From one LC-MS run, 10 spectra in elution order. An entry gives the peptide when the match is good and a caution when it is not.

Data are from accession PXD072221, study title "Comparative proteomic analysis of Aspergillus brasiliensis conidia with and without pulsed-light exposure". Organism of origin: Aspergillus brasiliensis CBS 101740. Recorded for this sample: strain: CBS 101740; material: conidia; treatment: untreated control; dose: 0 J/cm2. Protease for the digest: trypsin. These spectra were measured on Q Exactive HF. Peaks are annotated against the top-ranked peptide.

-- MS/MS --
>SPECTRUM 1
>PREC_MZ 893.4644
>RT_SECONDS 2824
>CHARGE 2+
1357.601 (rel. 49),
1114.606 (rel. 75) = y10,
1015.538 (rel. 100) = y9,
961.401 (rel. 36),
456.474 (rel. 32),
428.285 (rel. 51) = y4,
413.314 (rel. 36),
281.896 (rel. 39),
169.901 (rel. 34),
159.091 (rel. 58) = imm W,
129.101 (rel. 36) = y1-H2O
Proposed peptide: AGWNELVSEKENPIAK via the M+1 peak
Est. probability: 0.60
Other contenders: none of these (confidence 0.40)

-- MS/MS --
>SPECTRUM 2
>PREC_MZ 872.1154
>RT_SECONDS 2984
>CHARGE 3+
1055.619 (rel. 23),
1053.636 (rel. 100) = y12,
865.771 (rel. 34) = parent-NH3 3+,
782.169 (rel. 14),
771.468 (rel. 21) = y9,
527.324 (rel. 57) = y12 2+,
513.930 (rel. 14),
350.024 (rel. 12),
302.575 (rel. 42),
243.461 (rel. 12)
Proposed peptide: QPGDEDKVDEGEFIPGKGAGGIGVIK via the M+2 peak
Est. probability: 0.60
Other contenders: none of these (confidence 0.40)

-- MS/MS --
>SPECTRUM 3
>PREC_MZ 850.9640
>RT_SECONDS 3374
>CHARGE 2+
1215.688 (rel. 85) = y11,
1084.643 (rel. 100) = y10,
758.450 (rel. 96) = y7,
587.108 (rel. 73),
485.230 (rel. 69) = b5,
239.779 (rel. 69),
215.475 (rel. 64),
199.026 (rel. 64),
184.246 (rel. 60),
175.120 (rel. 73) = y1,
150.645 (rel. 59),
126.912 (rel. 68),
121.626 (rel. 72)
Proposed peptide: ALDNAMLNVGLKDVAR via the M+1 peak
Est. probability: 0.90
Chemical formula: C72H126N22O23S
Backbone bonds with an ion: 4 of 15

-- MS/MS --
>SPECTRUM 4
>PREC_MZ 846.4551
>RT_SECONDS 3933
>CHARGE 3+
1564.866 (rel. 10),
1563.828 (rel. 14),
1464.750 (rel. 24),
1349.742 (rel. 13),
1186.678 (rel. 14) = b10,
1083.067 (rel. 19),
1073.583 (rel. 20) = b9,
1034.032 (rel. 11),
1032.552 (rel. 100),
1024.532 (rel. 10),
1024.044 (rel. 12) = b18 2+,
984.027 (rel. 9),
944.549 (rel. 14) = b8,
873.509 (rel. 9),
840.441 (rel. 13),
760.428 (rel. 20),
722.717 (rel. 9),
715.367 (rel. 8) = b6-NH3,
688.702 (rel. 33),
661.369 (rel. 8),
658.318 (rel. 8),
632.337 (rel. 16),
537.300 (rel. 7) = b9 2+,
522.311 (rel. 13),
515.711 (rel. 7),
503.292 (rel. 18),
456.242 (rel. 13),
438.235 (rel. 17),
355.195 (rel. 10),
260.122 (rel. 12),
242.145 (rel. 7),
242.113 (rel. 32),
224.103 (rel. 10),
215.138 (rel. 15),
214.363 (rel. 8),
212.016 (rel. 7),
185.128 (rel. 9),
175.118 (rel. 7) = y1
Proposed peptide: LVAYERLVELFSPASPHHSLNR via the M+2 peak
Est. probability: 0.60
Other contenders: none of these (confidence 0.40)

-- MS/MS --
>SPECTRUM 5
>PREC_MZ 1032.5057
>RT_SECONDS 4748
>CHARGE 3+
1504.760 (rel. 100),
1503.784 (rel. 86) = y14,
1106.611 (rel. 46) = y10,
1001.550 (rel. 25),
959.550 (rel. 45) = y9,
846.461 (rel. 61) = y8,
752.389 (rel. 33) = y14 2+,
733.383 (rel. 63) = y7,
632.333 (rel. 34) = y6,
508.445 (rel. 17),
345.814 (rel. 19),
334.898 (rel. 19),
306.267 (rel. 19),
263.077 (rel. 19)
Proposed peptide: IATVEASNASVC(cam)NWSPDGQFILTATTSPR via the M+2 peak
Est. probability: 0.55
Other contenders: none of these (confidence 0.45)

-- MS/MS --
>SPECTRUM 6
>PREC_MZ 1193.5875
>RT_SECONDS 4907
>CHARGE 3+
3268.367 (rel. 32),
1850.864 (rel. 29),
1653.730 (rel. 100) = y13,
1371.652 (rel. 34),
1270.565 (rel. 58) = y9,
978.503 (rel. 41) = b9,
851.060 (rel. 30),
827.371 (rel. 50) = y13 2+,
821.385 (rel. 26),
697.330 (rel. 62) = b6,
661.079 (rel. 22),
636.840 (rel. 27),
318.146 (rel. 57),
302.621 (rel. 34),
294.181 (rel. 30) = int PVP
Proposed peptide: M(ox)EHLGIPLAPLTFYQPVPGQTPEQYEQYWK via the M+2 peak
Est. probability: 0.50
Other contenders: M(ox)EHLGIPLAPLTFYQ(deam)PVPGQTPEQYEQYWK via the M+1 peak (confidence 0.05); none of these (confidence 0.45)
A deamidated peptide is hard to tell from a heavier isotope of the unmodified one.

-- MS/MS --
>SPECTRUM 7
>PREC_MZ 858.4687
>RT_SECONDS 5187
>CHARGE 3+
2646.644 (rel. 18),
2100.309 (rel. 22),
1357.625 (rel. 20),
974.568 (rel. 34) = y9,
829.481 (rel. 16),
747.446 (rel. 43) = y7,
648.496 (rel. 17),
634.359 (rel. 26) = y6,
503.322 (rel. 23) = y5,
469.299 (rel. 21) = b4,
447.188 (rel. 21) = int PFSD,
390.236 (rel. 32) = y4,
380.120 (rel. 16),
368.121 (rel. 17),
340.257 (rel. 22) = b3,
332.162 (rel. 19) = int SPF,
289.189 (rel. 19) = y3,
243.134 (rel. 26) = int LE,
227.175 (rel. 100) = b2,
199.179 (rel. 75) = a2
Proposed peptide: IILEPSPFSDNGSLQNLLMLTAAK via the M+1 peak
Est. probability: 0.75
Other contenders: IILEPSPFSDN(deam)GSLQNLLMLTAAK (confidence 0.10)
A deamidated peptide is hard to tell from a heavier isotope of the unmodified one.

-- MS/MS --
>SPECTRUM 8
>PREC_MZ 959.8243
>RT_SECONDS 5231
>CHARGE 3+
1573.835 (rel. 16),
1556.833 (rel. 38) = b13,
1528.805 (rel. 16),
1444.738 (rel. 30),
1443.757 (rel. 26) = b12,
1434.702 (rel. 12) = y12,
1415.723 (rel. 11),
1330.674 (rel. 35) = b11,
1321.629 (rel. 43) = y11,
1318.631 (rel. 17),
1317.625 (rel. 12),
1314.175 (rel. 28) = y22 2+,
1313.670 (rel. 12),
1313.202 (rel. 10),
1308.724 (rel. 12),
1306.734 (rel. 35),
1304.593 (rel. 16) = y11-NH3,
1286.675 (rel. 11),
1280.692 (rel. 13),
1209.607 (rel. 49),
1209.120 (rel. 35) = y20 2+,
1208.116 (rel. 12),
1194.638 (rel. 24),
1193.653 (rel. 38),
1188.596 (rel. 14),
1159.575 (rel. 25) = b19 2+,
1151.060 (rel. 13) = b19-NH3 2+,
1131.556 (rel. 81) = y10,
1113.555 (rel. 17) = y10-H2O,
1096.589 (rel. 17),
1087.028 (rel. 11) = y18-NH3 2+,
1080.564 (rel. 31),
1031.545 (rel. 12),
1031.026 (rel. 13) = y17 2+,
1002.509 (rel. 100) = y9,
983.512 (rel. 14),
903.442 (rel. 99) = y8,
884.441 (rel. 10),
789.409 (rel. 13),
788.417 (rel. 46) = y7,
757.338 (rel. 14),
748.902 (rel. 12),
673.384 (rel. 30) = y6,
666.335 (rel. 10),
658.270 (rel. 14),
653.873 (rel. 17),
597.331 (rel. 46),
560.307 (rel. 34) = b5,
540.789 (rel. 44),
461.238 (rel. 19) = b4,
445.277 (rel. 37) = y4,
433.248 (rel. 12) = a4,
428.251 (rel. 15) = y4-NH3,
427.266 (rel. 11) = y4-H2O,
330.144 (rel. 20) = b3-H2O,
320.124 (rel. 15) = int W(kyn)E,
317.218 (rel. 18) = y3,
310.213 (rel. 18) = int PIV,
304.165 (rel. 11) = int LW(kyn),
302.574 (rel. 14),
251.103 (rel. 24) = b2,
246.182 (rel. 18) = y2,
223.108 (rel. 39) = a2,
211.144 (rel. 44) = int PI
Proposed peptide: YSPIVQELRDELLW(kyn)EVDDLDQAVK
Est. probability: 0.90
Chemical formula: C128H201N31O44
Backbone bonds with an ion: 16 of 23

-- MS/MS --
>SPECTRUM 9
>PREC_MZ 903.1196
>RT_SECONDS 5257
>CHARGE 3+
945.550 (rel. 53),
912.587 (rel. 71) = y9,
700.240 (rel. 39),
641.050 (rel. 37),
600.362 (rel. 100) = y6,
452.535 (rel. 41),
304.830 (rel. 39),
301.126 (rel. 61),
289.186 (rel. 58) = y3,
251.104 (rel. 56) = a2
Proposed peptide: DYWNYTFEDSMDLIAKLPTIAAK via the M+2 peak
Est. probability: 0.55
Other contenders: none of these (confidence 0.45)

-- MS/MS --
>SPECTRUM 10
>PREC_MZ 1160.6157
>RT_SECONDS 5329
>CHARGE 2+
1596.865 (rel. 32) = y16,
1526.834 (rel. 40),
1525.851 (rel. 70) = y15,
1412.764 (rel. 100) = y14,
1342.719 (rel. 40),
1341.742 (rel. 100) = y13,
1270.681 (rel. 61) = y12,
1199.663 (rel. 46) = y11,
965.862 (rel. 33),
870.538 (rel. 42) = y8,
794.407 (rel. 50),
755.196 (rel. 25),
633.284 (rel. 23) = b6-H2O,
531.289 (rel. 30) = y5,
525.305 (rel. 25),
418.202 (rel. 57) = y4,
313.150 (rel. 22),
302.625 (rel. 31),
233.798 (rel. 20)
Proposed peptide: IYTDASAALAAADVDLLLLGADR via the M+2 peak
Est. probability: 0.90
Chemical formula: C102H168N26O35
Backbone bonds with an ion: 9 of 22